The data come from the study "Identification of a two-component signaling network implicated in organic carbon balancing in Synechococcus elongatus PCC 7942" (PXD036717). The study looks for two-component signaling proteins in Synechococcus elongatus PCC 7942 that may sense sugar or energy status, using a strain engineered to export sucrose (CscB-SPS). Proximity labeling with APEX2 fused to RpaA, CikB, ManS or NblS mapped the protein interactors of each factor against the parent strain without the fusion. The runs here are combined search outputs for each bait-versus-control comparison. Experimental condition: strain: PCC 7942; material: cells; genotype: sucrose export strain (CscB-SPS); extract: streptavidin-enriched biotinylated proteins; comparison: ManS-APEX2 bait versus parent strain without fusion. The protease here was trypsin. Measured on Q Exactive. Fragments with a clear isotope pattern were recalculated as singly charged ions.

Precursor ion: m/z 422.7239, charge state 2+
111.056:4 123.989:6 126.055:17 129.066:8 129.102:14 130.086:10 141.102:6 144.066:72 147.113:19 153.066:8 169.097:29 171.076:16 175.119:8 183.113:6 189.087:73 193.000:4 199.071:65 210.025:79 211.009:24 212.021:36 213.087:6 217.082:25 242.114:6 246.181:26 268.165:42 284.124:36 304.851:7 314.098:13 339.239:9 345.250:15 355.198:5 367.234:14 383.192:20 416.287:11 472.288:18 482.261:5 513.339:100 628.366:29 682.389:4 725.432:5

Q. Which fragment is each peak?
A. y1 +K = 147.113 | y2 +V = 246.181 | y3 +V = 345.250 | y4 +A = 416.287 | y5 +P = 513.339 | y6 +D = 628.366 | b2 +DT = 217.082 | y1-H2O = 129.102 | y1-NH3 = 130.086 | b2-H2O = 199.071 | b3-H2O = 314.098 | a2 = 189.087 | internal PA-CO = 141.102 | internal PA = 169.097 | internal DP = 213.087 | internal PAV = 268.165 | internal DPA = 284.124 | internal PAVV = 367.234 | internal DPAV = 383.192

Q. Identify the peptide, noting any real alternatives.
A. DTDPAVVK (99%)